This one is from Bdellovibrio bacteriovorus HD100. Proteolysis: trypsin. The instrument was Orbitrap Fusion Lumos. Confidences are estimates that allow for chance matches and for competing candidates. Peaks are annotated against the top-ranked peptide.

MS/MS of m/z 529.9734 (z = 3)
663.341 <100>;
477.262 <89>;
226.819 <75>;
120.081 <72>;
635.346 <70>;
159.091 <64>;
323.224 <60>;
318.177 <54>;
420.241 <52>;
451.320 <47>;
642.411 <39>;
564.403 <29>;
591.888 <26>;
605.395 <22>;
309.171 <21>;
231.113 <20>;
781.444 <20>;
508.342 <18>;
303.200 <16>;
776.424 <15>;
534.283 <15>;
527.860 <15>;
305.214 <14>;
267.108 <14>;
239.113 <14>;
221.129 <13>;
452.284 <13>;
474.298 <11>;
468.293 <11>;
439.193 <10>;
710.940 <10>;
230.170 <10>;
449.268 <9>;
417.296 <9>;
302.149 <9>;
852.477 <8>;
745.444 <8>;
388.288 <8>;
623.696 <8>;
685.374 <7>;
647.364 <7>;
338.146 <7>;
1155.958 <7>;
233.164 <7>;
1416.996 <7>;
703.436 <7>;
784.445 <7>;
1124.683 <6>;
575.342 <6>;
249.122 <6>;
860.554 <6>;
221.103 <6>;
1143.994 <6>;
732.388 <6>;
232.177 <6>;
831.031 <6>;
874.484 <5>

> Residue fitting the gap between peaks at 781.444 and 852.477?
Taking the difference yields 71.033, in agreement with alanine (A), residue mass 71.037.

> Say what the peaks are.
m/z 120.081: imm(F)
m/z 303.200: y3++
m/z 305.214: tag ion
m/z 451.320: y1
m/z 452.284: b1
m/z 508.342: y2
m/z 605.395: y3
m/z 781.444: b4
m/z 852.477: b5

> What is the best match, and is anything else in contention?
(tmtpro)-FTLDAMPGK(tmtpro)
Est. probability: 99%

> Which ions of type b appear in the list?
b1, b4 and b5.

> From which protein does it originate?
Flagellar biosynthesis protein FlhA (flhA, Q6MI51), residues 153 to 161.

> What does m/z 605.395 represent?
The peak at m/z 605.395 comes from y3, that is, the last 3 residues (PGK), charge 1+.